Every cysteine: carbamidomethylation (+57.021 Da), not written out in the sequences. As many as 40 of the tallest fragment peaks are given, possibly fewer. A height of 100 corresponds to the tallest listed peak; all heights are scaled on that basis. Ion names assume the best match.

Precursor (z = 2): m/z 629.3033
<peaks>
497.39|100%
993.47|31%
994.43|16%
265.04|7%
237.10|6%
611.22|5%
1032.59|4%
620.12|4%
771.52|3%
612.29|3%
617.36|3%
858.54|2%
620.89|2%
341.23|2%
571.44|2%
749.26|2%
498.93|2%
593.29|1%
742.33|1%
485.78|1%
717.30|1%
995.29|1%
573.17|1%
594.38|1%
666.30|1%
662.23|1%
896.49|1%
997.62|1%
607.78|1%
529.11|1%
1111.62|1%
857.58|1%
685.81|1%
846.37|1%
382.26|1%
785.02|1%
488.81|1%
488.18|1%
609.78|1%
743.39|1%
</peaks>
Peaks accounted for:
y9	993.47
y9^2	497.39
b2	265.04
a2	237.10
prec-H2O^2	620.12
y9 iso1	994.43
Putative peptide: TYPFSSDALEK (99%)
Chemical formula: C57H84N12O20
Theoretical neutral mass: 1256.5925 Da
Matched intensity: 74%
Backbone bonds with an ion: 1 of 10
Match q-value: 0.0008
Precursor neutral mass: 1256.592 Da
Residues whose order the peaks leave open: T1-Y2, P3-K11

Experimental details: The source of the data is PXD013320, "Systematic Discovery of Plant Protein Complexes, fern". Sample organism: Ceratopteris richardii. Recorded for this sample: run type: fraction series; material: frond extract; extract: native extract, size exclusion chromatography. Digestion enzyme: trypsin. MS instrument: Orbitrap Fusion. Expect fragment mass errors of up to 0.5 m/z.